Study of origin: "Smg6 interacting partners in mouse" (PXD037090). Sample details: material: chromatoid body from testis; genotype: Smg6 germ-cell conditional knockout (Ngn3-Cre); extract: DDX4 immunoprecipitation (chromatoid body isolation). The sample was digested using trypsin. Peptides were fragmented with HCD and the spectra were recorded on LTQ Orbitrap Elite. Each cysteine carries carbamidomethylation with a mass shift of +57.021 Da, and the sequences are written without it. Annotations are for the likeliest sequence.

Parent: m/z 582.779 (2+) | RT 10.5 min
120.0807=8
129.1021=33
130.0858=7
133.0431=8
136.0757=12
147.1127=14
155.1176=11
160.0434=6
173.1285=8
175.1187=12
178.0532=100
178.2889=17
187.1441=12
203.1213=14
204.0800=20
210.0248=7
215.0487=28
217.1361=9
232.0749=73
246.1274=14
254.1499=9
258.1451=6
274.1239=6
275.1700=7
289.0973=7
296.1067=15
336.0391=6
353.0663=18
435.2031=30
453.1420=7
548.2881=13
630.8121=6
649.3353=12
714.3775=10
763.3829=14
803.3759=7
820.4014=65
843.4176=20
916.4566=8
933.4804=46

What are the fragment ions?
147.1127 → y1 +K
275.1700 → y2 +Q
435.2031 → y3 +C
548.2881 → y4 +L
649.3353 → y5 +T
763.3829 → y6 +N
820.4014 → y7 +G
933.4804 → y8 +I
232.0749 → b2 +AC
129.1021 → y1-H2O
130.0858 → y1-NH3
258.1451 → y2-NH3
803.3759 → y7-NH3
916.4566 → y8-NH3
204.0800 → a2
246.1274 → int CI-CO
274.1239 → int CI
289.0973 → int CQ
133.0431 → immonium C(cam)

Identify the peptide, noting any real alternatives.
{"ACIGNTLCQK": "high, 99%"}

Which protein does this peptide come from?
Ubiquitin-like modifier-activating enzyme 6 (Uba6, Q8C7R4), residues 448 to 457.

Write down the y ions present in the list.
y1, y2, y3, y4, y5, y6, y7 and y8.

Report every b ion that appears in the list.
b2.

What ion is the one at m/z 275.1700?
m/z 275.1700 is assigned as y2, that is, the last 2 residues (QK), charge 1+.